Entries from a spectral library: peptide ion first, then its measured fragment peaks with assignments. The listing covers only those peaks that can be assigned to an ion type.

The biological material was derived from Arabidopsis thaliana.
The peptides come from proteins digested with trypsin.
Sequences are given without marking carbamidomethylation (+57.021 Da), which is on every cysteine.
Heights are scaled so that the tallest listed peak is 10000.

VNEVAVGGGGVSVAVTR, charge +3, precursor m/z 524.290
* 159.112 [1216] <internal VS-CO>
* 171.112 [548] <internal VA>
* 175.118 [819] <y1+>
* 187.107 [869] <internal VS>
* 214.118 [983] <b2+>
* 229.092 [511] <internal GGGG>
* 244.092 [551] <internal NE>
* 258.144 [271] <internal SVA>
* 259.140 [370] <y2-NH3+>
* 276.166 [733] <y2+>
* 316.689 [255] <y6++>
* 326.133 [341] <b3-NH3+>
* 343.161 [1866] <b3+>
* 375.234 [1649] <y3+>
* 414.198 [829] <internal NEVA>
* 425.206 [279] <b4-NH3+>
* 442.228 [690] <b4+>
* 446.271 [6470] <y4+>
* 485.273 [328] <a5+>
* 496.244 [655] <b5-NH3+>
* 513.266 [1604] <b5+>
* 545.339 [2498] <y5+>
* 595.304 [350] <b6-NH3+>
* 612.330 [1093] <b6+>
* 614.358 [248] <y6-H2O+>
* 632.371 [10000] <y6+>
* 726.374 [271] <b8+>
* 731.437 [533] <y7+>
* 822.404 [301] <b10-H2O+>
* 823.394 [397] <b10-NH3+>
* 840.418 [1367] <b10+>
* 845.479 [385] <y9+>
* 902.509 [408] <y10+>
* 959.521 [1168] <y11+>
* 1008.511 [328] <b12-H2O+>
How sure: secure, 99%

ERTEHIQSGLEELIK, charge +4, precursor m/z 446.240
* 147.113 [5324] <y1+>
* 215.139 [1054] <internal LE-CO>
* 216.097 [556] <internal QS>
* 241.082 [668] <internal EE-H2O>
* 243.134 [1616] <internal LE>
* 255.108 [569] <internal QSG-H2O>
* 259.092 [1552] <internal EE>
* 260.196 [4165] <y2+>
* 273.119 [1036] <internal QSG>
* 318.147 [638] <b5-H2O++>
* 327.153 [3972] <b5++>
* 354.166 [1428] <internal LEE-H2O>
* 372.176 [1320] <internal LEE>
* 373.281 [2916] <y3+>
* 374.689 [562] <b6-H2O++>
* 383.697 [1675] <b6++>
* 438.718 [1846] <b7-H2O++>
* 482.234 [3988] <b8-H2O++>
* 484.311 [1582] <y4-H2O+>
* 491.239 [2512] <b8++>
* 502.322 [4355] <y4+>
* 510.745 [10000] <b9-H2O++>
* 516.238 [1530] <b4+>
* 519.750 [9862] <b9++>
* 576.292 [1893] <b10++>
* 613.353 [3548] <y5-H2O+>
* 631.363 [4258] <y5+>
* 640.814 [1283] <b11++>
* 653.297 [7940] <b5+>
* 705.334 [752] <b12++>
* 738.386 [1954] <a6+>
* 766.379 [4461] <b6+>
* 894.439 [656] <b7+>
* 1038.485 [1089] <b9+>
How sure: secure, 99%

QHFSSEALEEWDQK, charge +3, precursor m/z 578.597
* 147.112 [1220] <y1+>
* 157.133 [864] <internal AL-CO>
* 159.091 [1696] <imm(W)>
* 185.128 [835] <internal AL>
* 215.138 [1058] <internal LE-CO>
* 243.133 [1346] <internal LE>
* 249.097 [1046] <b2-NH3+>
* 257.160 [1033] <y2-H2O+>
* 258.144 [2019] <y2-NH3+>
* 266.123 [1892] <b2+>
* 275.171 [2129] <y2+>
* 385.164 [881] <b7-H2O++>
* 390.197 [2803] <y3+>
* 394.171 [1321] <b7++>
* 396.164 [691] <b3-NH3+>
* 413.193 [1006] <b3+>
* 474.226 [708] <y7++>
* 576.275 [4341] <y4+>
* 687.310 [1328] <y5-H2O+>
* 688.299 [731] <a6+>
* 698.289 [1453] <b6-H2O+>
* 699.277 [1796] <b6-NH3+>
* 705.318 [6157] <y5+>
* 716.299 [3223] <b6+>
* 769.325 [3672] <b7-H2O+>
* 770.312 [3167] <b7-NH3+>
* 787.334 [9746] <b7+>
* 816.354 [2505] <y6-H2O+>
* 817.341 [1305] <y6-NH3+>
* 834.360 [10000] <y6+>
* 900.419 [1611] <b8+>
* 947.440 [2620] <y7+>
How sure: secure, 99%

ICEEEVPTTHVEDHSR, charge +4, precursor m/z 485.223
* 171.112 [322] <internal PT-CO>
* 175.118 [1032] <y1+>
* 199.106 [276] <internal PT>
* 237.133 [322] <internal HV>
* 239.114 [637] <internal TH>
* 241.081 [709] <internal EE-H2O>
* 259.091 [713] <internal EE>
* 262.085 [388] <internal CE-CO>
* 262.151 [440] <y2+>
* 274.121 [1278] <b2+>
* 290.080 [1122] <internal CE>
* 370.122 [537] <internal EEE-H2O>
* 388.134 [688] <internal EEE>
* 393.523 [4019] <y10+++>
* 399.209 [2495] <y3+>
* 403.164 [713] <b3+>
* 419.123 [1110] <internal CEE>
* 431.197 [311] <y7-H2O++>
* 437.210 [737] <internal PTTH>
* 440.207 [1592] <y7++>
* 481.720 [484] <y8-H2O++>
* 490.731 [2296] <y8++>
* 514.235 [1049] <y4+>
* 532.746 [345] <y9-NH3++>
* 536.278 [393] <internal PTTHV>
* 541.255 [2546] <y9++>
* 548.164 [2026] <internal CEEE>
* 580.774 [1925] <y10-H2O++>
* 589.780 [10000] <y10++>
* 633.253 [594] <a5+>
* 639.312 [530] <y11++>
* 643.275 [2991] <y5+>
* 661.248 [2094] <b5+>
* 742.345 [2686] <y6+>
* 879.403 [1232] <y7+>
* 980.451 [474] <y8+>
How sure: secure, 99%

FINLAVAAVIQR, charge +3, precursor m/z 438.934
* 175.118 [3821] <y1+>
* 200.139 [1209] <internal IN-CO>
* 228.134 [2390] <internal IN>
* 233.164 [3779] <a2+>
* 242.148 [1792] <internal IQ>
* 261.158 [2581] <b2+>
* 286.150 [1962] <y2-NH3+>
* 299.170 [2484] <internal NLA>
* 303.178 [2678] <y2+>
* 375.201 [2534] <b3+>
* 399.231 [984] <y3-NH3+>
* 416.260 [10000] <y3+>
* 488.283 [2556] <b4+>
* 515.329 [6436] <y4+>
* 559.325 [1978] <b5+>
* 586.365 [8081] <y5+>
* 657.401 [5483] <y6+>
* 756.467 [1162] <y7+>
How sure: secure, 99%